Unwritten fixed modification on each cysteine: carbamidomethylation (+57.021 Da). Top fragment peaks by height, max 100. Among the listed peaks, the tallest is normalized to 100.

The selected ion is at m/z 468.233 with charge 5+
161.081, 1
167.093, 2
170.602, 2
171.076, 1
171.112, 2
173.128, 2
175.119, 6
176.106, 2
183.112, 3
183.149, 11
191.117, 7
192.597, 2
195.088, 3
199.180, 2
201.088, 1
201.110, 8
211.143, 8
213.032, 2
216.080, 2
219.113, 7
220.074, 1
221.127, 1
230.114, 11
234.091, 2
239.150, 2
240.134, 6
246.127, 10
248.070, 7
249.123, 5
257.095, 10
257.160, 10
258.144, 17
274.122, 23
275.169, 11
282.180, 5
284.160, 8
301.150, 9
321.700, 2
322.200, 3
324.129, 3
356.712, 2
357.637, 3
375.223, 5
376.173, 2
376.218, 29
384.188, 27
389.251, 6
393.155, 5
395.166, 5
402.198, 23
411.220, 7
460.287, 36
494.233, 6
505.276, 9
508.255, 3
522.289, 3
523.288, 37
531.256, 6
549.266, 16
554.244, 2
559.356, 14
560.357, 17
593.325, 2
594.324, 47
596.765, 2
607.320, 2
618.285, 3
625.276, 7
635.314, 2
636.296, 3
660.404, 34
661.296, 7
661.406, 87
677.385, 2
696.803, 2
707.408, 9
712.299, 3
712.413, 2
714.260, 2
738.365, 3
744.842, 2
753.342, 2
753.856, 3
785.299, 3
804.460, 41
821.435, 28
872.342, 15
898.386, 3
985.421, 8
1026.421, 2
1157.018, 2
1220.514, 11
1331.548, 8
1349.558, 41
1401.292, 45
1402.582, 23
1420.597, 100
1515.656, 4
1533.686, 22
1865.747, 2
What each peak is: 167.093 = internal-GH-CO, 183.149 = internal-LP-CO, 191.117 = internal-AF-CO, 192.597 = b4-H2O++, 195.088 = internal-GH, 201.088 = internal-EA, 211.143 = internal-LP, 219.113 = internal-AF, 220.074 = internal-SC-CO, 221.127 = internal-TF-CO, 230.114 = internal-TQ, 248.070 = internal-SC, 249.123 = internal-TF, 257.160 = y2-H2O, 258.144 = y2-NH3, 275.169 = y2, 282.180 = internal-ALP, 301.150 = b3, 324.129 = internal-GHE, 376.218 = y3, 384.188 = b4-H2O, 395.166 = internal-GHEA, 402.198 = b4, 411.220 = internal-EALP, 505.276 = y4-H2O, 523.288 = y4, 531.256 = b5-H2O, 549.266 = b5, 594.324 = y5, 618.285 = b6-H2O, 636.296 = b6, 707.408 = y6, 804.460 = y7, 1220.514 = b11, 1331.548 = b12-H2O, 1349.558 = b12, 1402.582 = b13-H2O, 1420.597 = b13, 1515.656 = b14-H2O, 1533.686 = b14
Top candidate: KGDTFSCMVGHEALPLAFTQK
Est. probability: 99%
Other contenders: -
Modifications: only the fixed ones
Theoretical neutral mass: 2336.1293 Da
Source protein: Immunoglobulin heavy constant alpha 1 (IGHA1, P01876)
Precursor neutral mass: 2336.129 Da
Order not shown by the fragments: K1-D3, C7-H11, Q20-K21

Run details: Sample: Homo sapiens. Sample details: material: cerebrospinal fluid. Proteins were digested with trypsin. For these measurements the instrument was Q Exactive. Fragment m/z values are singly charged equivalents where a charge could be assigned, and as recorded otherwise.